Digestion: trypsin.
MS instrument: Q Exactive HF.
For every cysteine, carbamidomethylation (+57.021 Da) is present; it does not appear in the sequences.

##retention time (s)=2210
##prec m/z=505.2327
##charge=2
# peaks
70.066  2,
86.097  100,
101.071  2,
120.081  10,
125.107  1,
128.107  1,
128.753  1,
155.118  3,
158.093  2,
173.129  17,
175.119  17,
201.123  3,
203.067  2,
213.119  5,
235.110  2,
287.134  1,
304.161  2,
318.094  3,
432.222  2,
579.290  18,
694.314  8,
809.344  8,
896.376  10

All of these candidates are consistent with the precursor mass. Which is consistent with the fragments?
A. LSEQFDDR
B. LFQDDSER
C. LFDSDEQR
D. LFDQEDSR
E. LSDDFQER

The answer is E. Compare the matched b and y ions: 4 for A, 3 for B, 3 for C, 2 for D and 8 for E.

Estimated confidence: 99%
Interpreted peaks:
86.10  imm(L/I)
101.07  imm(Q)
120.08  imm(F)
158.09  y1-NH3
173.13  a2
175.12  y1
201.12  b2
203.07  internal SD
287.13  y2-NH3
304.16  y2
318.09  internal SDD
432.22  y3
579.29  y4
694.31  y5
809.34  y6
896.38  y7